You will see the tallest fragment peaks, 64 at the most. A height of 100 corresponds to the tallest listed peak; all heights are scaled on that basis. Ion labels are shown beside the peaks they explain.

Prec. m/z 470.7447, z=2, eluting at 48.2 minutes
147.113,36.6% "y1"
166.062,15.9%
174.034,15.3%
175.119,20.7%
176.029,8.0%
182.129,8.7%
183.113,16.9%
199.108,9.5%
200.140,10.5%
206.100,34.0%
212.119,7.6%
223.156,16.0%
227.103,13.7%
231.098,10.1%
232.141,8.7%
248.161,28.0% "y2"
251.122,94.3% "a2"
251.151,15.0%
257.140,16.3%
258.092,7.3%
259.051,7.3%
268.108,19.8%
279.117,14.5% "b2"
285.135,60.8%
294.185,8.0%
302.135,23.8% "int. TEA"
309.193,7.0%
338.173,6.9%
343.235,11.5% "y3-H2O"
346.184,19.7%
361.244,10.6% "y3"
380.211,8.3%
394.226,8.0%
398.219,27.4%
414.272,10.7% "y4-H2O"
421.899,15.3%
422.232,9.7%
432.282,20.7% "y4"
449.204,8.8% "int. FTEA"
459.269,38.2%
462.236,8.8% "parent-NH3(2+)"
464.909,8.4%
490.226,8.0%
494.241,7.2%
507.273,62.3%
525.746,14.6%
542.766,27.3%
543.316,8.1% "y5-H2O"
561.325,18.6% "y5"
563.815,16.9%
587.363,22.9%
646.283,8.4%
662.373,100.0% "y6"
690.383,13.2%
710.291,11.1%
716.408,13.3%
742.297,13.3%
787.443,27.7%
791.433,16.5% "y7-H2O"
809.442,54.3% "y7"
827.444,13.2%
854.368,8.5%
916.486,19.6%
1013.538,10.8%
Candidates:
  MFTEALTK 0.99
Precursor mass error: +1.4 ppm
Bonds covered: 7 of 7
From protein: Uncharacterized protein (CHLRE_02g092350v5, A8I9D0)
Protein positions: 144-151
Measured neutral mass: 939.475 Da
Order not fixed by the main ion series: none
Probably mixed in: FHLPEAEKLNGR, 3+, precursor 470.92. Ions: y1 175.12, y2 232.14, b2 285.14, y3 346.18, b3 398.22, y4 459.27, y5 587.36, y6 716.41, y7 787.44, y8 916.49, y9 1013.54

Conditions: Sample organism: Chlamydomonas reinhardtii. The digestion used trypsin. Instrument for these spectra: Orbitrap Exploris 480.